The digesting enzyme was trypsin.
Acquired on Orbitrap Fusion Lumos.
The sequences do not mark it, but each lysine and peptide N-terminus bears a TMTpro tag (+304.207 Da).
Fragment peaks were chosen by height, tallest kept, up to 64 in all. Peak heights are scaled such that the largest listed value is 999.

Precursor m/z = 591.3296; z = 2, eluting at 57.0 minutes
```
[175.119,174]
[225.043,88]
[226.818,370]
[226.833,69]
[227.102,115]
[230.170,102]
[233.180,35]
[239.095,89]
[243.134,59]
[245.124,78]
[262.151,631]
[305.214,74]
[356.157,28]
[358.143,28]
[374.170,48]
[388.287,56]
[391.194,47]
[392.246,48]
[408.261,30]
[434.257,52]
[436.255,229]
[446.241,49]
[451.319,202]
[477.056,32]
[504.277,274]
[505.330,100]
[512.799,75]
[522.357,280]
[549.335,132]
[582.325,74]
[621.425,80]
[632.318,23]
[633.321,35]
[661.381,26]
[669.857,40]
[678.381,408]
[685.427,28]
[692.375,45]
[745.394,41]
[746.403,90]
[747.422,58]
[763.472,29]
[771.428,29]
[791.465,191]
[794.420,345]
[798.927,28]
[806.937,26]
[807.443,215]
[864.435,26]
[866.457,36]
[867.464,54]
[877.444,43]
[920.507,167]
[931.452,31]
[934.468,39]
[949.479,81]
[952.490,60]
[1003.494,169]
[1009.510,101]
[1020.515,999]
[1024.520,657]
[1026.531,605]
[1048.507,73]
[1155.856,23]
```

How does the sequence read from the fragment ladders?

Precursor m/z = 591.3296, charge = 2+, neutral mass = 1180.645 Da.

y series | from C-terminus | start H2O + H+ (19.018):
y1 175.119: +156.101 = R
y2 262.151: +87.032 = S
y3 391.194: +129.043 = E
y4 504.277: +113.083 = L/I
y5 633.321: +129.044 = E
y6 746.403: +113.082 = L/I
From the end of the y ladder to the whole peptide (MH+): 435.25 = M with the terminal +304.21

Take a proton (1.007) as the start and read the b series from the N-terminus:
b1 436.255: +435.248 = M with the terminal +304.21
b2 549.335: +113.080 = L/I
b3 678.381: +129.046 = E
b4 791.465: +113.084 = L/I
b5 920.507: +129.042 = E
Remaining mass between the last b ion and MH+ - H2O: 243.13 = a gap consistent with R + S

Record: peptide MIEIESR, matched; mass 1180.645 Da, calculated. The steps do not tell L from I, so the letters chosen there are not shown by the ladders.

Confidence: 99%
Ion assignments: y(1) (175.119), y(2)-NH3 (245.124), y(2) (262.151), tag ion (305.214), y(3)-NH3 (374.170), y(3) (391.194), a(1) (408.261), b(1) (436.255), y(4) (504.277), b(2) (549.335), precursor-H2O 2+ (582.325), y(5) (633.321), b(3) (678.381), y(6) (746.403), a(4) (763.472), b(4) (791.465), b(5) (920.507)